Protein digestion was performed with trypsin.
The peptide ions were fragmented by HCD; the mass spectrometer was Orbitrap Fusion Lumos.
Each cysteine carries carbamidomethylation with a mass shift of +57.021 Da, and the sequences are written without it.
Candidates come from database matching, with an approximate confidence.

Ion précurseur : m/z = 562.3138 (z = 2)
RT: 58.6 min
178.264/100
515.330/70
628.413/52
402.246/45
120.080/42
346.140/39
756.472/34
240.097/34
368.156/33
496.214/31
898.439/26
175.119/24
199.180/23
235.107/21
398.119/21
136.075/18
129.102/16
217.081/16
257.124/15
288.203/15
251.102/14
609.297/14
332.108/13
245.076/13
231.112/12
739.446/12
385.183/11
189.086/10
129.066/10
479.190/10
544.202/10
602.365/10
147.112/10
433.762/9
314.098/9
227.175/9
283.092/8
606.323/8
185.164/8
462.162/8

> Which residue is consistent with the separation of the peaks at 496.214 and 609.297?
The spacing comes out at 113.083. That corresponds to leucine or isoleucine (L/I), residue mass 113.084.

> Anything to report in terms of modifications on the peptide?
Yes, the peptide has cyclisation to pyroglutamate on the N-terminus.

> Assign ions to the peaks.
175.12 -> y1; 199.18 -> internal LL-CO; 227.18 -> internal LL; 240.10 -> b2; 257.12 -> internal QQ; 288.20 -> y2; 368.16 -> b3; 385.18 -> internal QQQ; 402.25 -> y3; 479.19 -> b4-NH3; 496.21 -> b4; 515.33 -> y4; 609.30 -> b5; 628.41 -> y5; 739.45 -> y6-NH3; 756.47 -> y6

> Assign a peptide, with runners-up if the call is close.
1. (pyro)-QQQQLLNLR	firm

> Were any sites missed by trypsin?
No missed sites.